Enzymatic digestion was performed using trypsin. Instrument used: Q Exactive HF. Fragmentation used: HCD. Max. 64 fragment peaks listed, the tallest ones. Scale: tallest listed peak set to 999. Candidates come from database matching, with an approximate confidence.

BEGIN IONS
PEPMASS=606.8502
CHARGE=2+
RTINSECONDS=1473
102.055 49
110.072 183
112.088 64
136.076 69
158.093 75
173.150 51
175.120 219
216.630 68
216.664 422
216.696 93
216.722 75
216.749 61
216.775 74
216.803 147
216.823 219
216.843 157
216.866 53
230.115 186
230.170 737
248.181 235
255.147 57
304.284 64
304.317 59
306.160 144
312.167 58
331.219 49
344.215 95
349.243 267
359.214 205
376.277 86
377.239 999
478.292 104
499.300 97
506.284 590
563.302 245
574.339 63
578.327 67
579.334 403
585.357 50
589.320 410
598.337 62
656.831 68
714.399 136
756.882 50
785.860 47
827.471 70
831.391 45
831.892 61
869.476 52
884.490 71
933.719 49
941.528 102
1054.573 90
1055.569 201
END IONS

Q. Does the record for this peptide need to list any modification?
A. Yes, specifically a TMT 6/10/11-plex tag on the N-terminus.

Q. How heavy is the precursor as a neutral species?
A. 1211.686 Da; that is (m/z − 1.00728) times 2.

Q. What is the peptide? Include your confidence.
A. [TMT6plex]-NLQEIGGPR
Probability: 0.99
Not ruled out: none close

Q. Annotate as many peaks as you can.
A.
102.06 → imm E
112.09 → imm R-NH3
158.09 → y1-NH3
175.12 → y1
230.17 → intact tag
255.15 → y2-NH3
306.16 → y6-NH3^2
312.17 → y3-NH3
344.22 → b1
499.30 → y5
585.36 → b3
598.34 → parent-NH3^2
714.40 → b4
869.48 → y8
941.53 → b7

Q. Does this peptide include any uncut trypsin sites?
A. Missed cleavages: none.